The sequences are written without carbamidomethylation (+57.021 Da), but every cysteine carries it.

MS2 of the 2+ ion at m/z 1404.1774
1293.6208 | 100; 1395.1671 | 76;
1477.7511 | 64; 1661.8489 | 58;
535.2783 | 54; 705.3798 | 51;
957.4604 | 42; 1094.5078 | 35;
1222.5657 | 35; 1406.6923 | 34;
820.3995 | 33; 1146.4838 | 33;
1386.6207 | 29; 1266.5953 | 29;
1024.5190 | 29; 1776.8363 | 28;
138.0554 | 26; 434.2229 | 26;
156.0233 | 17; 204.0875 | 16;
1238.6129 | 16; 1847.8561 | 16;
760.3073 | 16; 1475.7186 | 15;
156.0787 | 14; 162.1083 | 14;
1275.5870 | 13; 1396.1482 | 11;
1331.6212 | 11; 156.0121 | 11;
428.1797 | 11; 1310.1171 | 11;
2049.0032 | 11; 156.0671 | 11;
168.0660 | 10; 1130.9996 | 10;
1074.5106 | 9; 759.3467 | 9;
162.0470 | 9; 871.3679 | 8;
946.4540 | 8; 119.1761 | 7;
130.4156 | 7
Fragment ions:
434.2229,y4
705.3798,y7 +AVT
820.3995,y8 +D
957.4604,y9 +H
1094.5078,y10 +H
1222.5657,y11 +Q
1293.6208,y12 +A
1406.6923,y13 +I
1477.7511,y14 +A
1661.8489,y16 +AL
1024.5190,y20++
1310.1171,y26++
760.3073,b8
1146.4838,b12
1266.5953,b26++
1275.5870,y12-H2O
1395.1671,parent-H2O++
Peptide matches:
#1 STSGPNTDSLADALAIAQHHDAVTGTEK | 99%
Modifications: none; Formula: C116H187N35O46; Precursor error: +1.2 ppm; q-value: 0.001; From protein: alpha-mannosidase (RchiOBHm_Chr2g0176481, A0A2P6S6P6); Position in protein: 391-418; Neutral mass: 2806.340 Da

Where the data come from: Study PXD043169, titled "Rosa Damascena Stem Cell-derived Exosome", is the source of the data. Organism of origin: Rosa x damascena. Sample conditions: material: stem cell-derived exosome; extract: SDS-PAGE in-gel tryptic digest. The protein sample was treated with trypsin for digestion. Data were collected on Q Exactive.